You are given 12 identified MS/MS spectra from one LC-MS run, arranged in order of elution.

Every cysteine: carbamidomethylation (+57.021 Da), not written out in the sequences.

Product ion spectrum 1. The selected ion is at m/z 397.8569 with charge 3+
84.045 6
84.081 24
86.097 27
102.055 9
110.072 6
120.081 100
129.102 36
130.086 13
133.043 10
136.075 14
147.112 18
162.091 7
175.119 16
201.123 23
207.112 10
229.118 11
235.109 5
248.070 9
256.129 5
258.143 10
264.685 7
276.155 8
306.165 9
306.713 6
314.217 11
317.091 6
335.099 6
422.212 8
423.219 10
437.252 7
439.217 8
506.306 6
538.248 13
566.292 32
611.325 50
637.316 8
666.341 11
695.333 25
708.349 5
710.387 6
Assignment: FSSCVPHTTR
P(correct): 90%
Ions assigned: 110.072 (imm H), 120.081 (imm F), 133.043 (imm C(cam)), 175.119 (y1), 207.112 (a2), 235.109 (b2), 306.165 (y5^2+), 317.091 (SSC-H2O internal), 335.099 (SSC internal), 611.325 (y5), 710.387 (y6)

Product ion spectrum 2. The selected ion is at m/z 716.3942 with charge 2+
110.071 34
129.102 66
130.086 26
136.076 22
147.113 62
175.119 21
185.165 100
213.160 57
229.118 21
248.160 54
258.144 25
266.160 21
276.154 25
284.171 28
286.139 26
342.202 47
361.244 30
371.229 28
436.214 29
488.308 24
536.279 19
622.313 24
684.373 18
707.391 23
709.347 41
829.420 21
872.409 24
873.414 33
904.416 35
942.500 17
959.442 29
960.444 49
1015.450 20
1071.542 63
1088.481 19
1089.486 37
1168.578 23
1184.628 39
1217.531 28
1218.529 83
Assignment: TRLSQENIELTK
P(correct): 90%
Ions assigned: 129.102 (y1-H2O), 130.086 (y1-NH3), 147.113 (y1), 248.160 (y2), 361.244 (y3), 536.279 (b9^2+), 707.391 (precursor-H2O^2+), 829.420 (b7), 942.500 (b8), 1071.542 (b9), 1184.628 (b10)
Apparently also in the isolation window: LVEESYSSVSSSR [z=2] - 175.119 (y1), 213.160 (b2), 342.202 (b3), 436.214 (y4), 622.313 (y6), 709.347 (y7), 872.409 (y8), 959.442 (y9), 1088.481 (y10), 1217.531 (y11)

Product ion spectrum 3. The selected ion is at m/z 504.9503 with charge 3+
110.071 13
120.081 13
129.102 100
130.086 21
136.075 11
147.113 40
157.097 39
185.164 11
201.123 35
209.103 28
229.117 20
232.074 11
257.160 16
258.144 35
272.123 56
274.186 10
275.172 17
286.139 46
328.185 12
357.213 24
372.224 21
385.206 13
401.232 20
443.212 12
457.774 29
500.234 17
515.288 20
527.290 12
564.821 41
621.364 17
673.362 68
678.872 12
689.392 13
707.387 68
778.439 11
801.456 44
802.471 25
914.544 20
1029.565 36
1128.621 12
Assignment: VGDIVDIKGNGAVQK
P(correct): 99%
Ions assigned: 129.102 (a2), 130.086 (y1-NH3), 147.113 (y1), 157.097 (b2), 201.123 (DI-CO internal), 229.117 (DI internal), 257.160 (y2-H2O), 258.144 (y2-NH3), 272.123 (b3), 275.172 (y2), 286.139 (GDI internal), 328.185 (DIV internal), 357.213 (y3-NH3), 385.206 (b4), 401.232 (y8^2+), 443.212 (DIVD internal), 457.774 (y9^2+), 515.288 (y10^2+), 564.821 (y11^2+), 621.364 (y12^2+), 673.362 (y7), 678.872 (y13^2+), 707.387 (y14^2+), 801.456 (y8), 914.544 (y9), 1029.565 (y10)

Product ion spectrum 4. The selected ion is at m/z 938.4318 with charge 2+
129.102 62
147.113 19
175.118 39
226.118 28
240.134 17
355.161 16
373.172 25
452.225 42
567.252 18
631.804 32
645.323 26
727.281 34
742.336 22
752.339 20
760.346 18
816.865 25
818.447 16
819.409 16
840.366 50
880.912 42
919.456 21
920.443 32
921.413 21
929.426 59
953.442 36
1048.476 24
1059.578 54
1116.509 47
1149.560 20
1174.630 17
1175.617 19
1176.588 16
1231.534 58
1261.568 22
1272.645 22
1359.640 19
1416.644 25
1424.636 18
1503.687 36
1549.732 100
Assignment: DKESGKDYLLCDYNR
P(correct): 99%
Ions assigned: 175.118 (y1), 226.118 (b2-H2O), 355.161 (b3-H2O), 373.172 (b3), 452.225 (y3), 567.252 (y4), 645.323 (b6), 727.281 (y5), 742.336 (b7-H2O), 752.339 (y12^2+), 760.346 (b7), 816.865 (y13^2+), 840.366 (y6), 880.912 (y14^2+), 929.426 (precursor-H2O^2+), 953.442 (y7), 1116.509 (y8), 1149.560 (b10), 1231.534 (y9), 1359.640 (y10), 1416.644 (y11), 1424.636 (b12), 1503.687 (y12)

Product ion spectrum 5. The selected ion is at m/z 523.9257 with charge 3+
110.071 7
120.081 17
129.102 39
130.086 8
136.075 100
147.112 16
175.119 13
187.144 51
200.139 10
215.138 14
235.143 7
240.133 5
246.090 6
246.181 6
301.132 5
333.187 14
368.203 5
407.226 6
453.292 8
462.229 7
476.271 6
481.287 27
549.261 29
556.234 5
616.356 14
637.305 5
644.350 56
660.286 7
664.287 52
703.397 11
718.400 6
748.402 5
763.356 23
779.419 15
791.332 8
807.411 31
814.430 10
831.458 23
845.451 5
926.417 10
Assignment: RGPGLYYVDSEGTR
P(correct): 99%
Ions assigned: 136.075 (imm Y), 175.119 (y1), 333.187 (y3), 368.203 (b4), 453.292 (a5), 462.229 (y4), 481.287 (b5), 549.261 (y5), 616.356 (a6), 644.350 (b6), 664.287 (y6), 763.356 (y7), 779.419 (a7), 807.411 (b7), 926.417 (y8)

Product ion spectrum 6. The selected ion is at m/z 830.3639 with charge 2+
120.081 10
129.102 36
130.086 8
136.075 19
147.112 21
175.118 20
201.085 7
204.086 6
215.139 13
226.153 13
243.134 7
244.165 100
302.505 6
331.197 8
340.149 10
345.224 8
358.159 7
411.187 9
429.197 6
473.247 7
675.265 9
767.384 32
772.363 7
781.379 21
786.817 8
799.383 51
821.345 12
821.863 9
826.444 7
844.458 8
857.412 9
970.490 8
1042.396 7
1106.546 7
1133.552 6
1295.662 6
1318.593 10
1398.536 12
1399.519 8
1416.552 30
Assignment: EAFSCFHYSTADPK
P(correct): 90%
Ions assigned: 120.081 (imm F), 129.102 (y1-H2O), 130.086 (y1-NH3), 136.075 (imm Y), 147.112 (y1), 201.085 (b2), 226.153 (y2-H2O), 244.165 (y2), 781.379 (y7), 821.345 (precursor-H2O^2+), 1042.396 (b8), 1398.536 (b12-H2O), 1416.552 (b12)

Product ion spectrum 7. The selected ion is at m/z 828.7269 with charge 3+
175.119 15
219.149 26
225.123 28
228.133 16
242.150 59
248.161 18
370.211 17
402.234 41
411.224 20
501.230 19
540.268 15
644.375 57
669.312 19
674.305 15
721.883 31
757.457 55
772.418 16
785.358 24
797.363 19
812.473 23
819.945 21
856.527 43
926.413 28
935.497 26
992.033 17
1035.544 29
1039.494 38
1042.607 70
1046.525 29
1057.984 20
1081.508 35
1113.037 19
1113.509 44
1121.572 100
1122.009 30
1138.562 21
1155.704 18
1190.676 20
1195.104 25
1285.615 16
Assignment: LQQFFNHHM[+15.9949]FVLEQEEYTK
P(correct): 99%
Ions assigned: 225.123 (b2-NH3), 242.150 (b2), 248.161 (y2), 370.211 (b3), 411.224 (y3), 540.268 (y4), 669.312 (y5), 785.358 (y12^2+), 797.363 (y6), 926.413 (y7), 1039.494 (y8), 1057.984 (y16^2+), 1113.509 (y17-NH3^2+), 1122.009 (y17^2+), 1138.562 (y9), 1285.615 (y10)

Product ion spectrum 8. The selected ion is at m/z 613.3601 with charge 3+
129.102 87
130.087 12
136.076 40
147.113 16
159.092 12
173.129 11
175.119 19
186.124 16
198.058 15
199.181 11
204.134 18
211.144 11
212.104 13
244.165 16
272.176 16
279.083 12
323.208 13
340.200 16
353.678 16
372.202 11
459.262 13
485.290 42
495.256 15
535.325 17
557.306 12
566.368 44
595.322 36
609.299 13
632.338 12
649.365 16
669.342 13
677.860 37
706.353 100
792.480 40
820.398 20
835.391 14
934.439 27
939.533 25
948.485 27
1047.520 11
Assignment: VKLAILTCPFEPPKPK
P(correct): 90%
Ions assigned: 129.102 (y1-H2O), 130.087 (y1-NH3), 147.113 (y1), 211.144 (b2-NH3), 244.165 (y2), 566.368 (y5), 939.533 (y8)
Apparently also in the isolation window: GKWLPPLINNPNYQGK [z=3] - 186.124 (b2), 204.134 (y2), 372.202 (b3), 485.290 (b4), 495.256 (y4), 609.299 (y5), 706.353 (y6), 792.480 (b7), 820.398 (y7), 934.439 (y8), 1047.520 (y9)

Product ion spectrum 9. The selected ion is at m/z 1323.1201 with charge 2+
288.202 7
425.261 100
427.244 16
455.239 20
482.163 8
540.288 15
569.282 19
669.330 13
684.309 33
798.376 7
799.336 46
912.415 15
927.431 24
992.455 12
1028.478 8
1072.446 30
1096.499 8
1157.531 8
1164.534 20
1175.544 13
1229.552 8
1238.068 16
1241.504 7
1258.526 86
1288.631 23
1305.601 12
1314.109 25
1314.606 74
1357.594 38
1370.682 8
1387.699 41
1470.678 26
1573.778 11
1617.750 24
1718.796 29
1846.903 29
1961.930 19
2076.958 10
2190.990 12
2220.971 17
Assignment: GIFHNDDKTFLVWCNEEDHLR
P(correct): 99%
Ions assigned: 288.202 (y2), 425.261 (y3), 427.244 (a4), 455.239 (b4), 482.163 (HNDD internal), 540.288 (y4), 569.282 (b5), 669.330 (y5), 684.309 (b6), 798.376 (y6), 799.336 (b7), 912.415 (y7), 927.431 (b8), 1028.478 (b9), 1072.446 (y8), 1157.531 (b10-H2O), 1164.534 (y18^2+), 1175.544 (b10), 1229.552 (y19-NH3^2+), 1238.068 (y19^2+), 1241.504 (y9-NH3), 1258.526 (y9), 1288.631 (b11), 1314.109 (precursor-H2O^2+), 1314.606 (precursor-NH3^2+), 1357.594 (y10), 1370.682 (b12-NH3), 1387.699 (b12), 1470.678 (y11), 1573.778 (b13), 1617.750 (y12), 1718.796 (y13), 1846.903 (y14), 1961.930 (y15), 2076.958 (y16), 2190.990 (y17), 2220.971 (b18)

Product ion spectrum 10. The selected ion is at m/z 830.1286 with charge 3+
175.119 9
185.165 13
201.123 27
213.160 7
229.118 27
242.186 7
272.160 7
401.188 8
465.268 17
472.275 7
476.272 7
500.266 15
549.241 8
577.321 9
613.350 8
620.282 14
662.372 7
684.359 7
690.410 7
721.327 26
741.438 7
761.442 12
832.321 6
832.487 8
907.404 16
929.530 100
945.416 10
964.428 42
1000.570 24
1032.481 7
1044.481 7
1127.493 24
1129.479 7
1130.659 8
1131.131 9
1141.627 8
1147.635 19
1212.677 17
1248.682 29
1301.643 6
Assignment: VETGILKPGM[+15.9949]VVTFAPAALTTEVK
P(correct): 99%
Ions assigned: 201.123 (a2), 229.118 (b2), 242.186 (LK internal), 272.160 (TGI internal), 401.188 (PGM[+15.9949]V internal), 465.268 (y9^2+), 472.275 (a5), 476.272 (y4), 500.266 (b5), 577.321 (y5), 613.350 (b6), 662.372 (b13-H2O^2+), 690.410 (y6), 741.438 (b7), 761.442 (y7), 832.487 (y8), 929.530 (y9), 1000.570 (y10), 1141.627 (b11), 1147.635 (y11), 1248.682 (y12)
Apparently also in the isolation window: LVDSPCCIVTSQYGWTANMER [z=3] - 175.119 (y1), 213.160 (b2), 549.241 (y4), 620.282 (y5), 721.327 (y6), 907.404 (y7), 945.416 (b8), 964.428 (y8), 1044.481 (b9), 1127.493 (y9)

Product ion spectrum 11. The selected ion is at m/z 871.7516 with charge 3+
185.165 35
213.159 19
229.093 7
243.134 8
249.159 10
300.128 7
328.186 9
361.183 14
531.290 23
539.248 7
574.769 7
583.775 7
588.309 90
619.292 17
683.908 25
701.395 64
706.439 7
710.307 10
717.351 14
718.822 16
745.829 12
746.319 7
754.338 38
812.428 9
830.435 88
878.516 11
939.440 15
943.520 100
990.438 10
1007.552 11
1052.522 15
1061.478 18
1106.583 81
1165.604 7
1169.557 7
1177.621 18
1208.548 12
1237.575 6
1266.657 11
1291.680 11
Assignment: VLDEEM[+15.9949]KEAFNNAYLELGGLGER
P(correct): 99%
Ions assigned: 185.165 (a2), 213.159 (b2), 229.093 (NN internal), 243.134 (LE internal), 300.128 (NNA internal), 328.186 (b3), 361.183 (y3), 531.290 (y5), 588.309 (y6), 701.395 (y7), 710.307 (b12-NH3^2+), 718.822 (b12^2+), 745.829 (b13-NH3^2+), 754.338 (b13^2+), 812.428 (y8-H2O), 830.435 (y8), 943.520 (y9), 990.438 (b8), 1061.478 (b9), 1106.583 (y10), 1177.621 (y11), 1208.548 (b10)

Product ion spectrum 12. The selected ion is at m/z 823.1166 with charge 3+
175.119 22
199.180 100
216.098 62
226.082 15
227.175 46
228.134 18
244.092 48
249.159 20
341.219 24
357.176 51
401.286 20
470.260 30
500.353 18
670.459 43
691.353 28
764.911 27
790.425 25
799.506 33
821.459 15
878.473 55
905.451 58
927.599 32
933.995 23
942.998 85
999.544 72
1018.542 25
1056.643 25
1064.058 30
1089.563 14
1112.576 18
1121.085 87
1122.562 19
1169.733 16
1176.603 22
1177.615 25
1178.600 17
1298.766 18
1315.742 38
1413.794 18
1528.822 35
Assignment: ILNELENIDDELEKEGIVIIR
P(correct): 99%
Ions assigned: 175.119 (y1), 199.180 (a2), 216.098 (NE-CO internal), 226.082 (NE-H2O internal), 227.175 (b2), 228.134 (LN internal), 244.092 (NE internal), 341.219 (b3), 357.176 (LNE internal), 401.286 (y3), 470.260 (b4), 500.353 (y4), 670.459 (y6), 764.911 (y13^2+), 799.506 (y7), 821.459 (y14^2+), 878.473 (y15^2+), 927.599 (y8), 933.995 (y16-H2O^2+), 942.998 (y16^2+), 999.544 (y17^2+), 1056.643 (y9), 1064.058 (y18^2+), 1112.576 (y19-NH3^2+), 1121.085 (y19^2+), 1169.733 (y10), 1177.615 (y20^2+), 1298.766 (y11), 1413.794 (y12), 1528.822 (y13)
Apparently also in the isolation window: IYPEEM[+15.9949]IQTGLSAIDVMNSIAR [z=3] - 691.353 (y6), 790.425 (y7), 905.451 (y8), 1176.603 (y11)

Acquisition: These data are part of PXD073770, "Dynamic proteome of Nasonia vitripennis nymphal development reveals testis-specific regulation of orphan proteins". The sample originates from Nasonia vitripennis. enzyme=trypsin. Measured on Q Exactive HF.